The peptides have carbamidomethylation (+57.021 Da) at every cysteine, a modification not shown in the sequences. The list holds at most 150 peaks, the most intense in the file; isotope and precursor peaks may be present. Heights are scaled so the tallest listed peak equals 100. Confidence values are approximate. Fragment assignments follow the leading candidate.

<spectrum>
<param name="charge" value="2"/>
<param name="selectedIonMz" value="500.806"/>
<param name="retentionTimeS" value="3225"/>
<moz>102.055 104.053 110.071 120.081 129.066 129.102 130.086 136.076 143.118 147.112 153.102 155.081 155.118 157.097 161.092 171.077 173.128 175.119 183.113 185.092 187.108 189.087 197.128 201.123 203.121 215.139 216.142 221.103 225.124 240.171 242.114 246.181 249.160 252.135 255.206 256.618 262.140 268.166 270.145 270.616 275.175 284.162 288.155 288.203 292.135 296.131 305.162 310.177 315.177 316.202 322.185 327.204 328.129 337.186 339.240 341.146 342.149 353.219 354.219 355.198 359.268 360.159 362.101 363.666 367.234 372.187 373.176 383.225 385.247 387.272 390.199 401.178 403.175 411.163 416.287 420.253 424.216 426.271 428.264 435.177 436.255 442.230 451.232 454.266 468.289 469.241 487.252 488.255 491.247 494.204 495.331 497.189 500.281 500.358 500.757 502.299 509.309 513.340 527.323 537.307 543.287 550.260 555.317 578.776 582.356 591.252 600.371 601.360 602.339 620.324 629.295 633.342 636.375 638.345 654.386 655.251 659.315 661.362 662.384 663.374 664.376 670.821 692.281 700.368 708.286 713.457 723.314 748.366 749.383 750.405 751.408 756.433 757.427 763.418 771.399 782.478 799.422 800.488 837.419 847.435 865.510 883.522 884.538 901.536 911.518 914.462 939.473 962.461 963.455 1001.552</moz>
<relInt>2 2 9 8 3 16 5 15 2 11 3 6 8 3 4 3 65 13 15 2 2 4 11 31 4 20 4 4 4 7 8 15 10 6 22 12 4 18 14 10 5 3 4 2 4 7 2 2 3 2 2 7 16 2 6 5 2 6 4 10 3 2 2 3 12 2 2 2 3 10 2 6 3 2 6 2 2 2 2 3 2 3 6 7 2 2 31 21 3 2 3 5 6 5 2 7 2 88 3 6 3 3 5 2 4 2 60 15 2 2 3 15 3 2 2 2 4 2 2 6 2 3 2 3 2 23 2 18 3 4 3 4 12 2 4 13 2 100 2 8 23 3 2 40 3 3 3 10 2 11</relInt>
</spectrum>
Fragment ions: 147.112 (y1), 246.181 (y2), 359.268 (y3), 416.287 (y4), 513.340 (y5), 600.371 (y6), 713.457 (y7), 800.488 (y8), 901.536 (y9), 201.123 (b2), 288.155 (b3), 129.102 (y1-18), 130.086 (y1-17), 582.356 (y6-18), 782.478 (y8-18), 883.522 (y9-18), 183.113 (b2-18), 270.145 (b3-18), 383.225 (b4-18), 173.128 (a2), 155.081 (PG internal), 157.097 (SP-28 internal), 161.092 (TS-28 internal), 171.077 (TS-18 internal), 185.092 (SP internal), 189.087 (TS internal), 242.114 (SPG internal), 268.166 (PGI internal), 355.198 (ISPG internal), 367.234 (PGIV internal)
Likeliest peptide: VTSISPGIVK
Probability correct: 0.99
Mods: none
Calculated monoisotopic mass: 999.5964 Da
Matched intensity: 48%
From protein: Uncharacterized protein (g.45210, A0A1B6EYH7)
Order not shown by the fragments: none

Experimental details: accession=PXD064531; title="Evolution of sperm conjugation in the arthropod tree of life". Experimental condition: organism: Cuerna striata; material: spermatostyles (pooled from several males); extract: SDS-PAGE gel slice, in-gel tryptic digest; fraction: gel slice 3. Cleaved with trypsin. The peptides were measured on Orbitrap Fusion Lumos.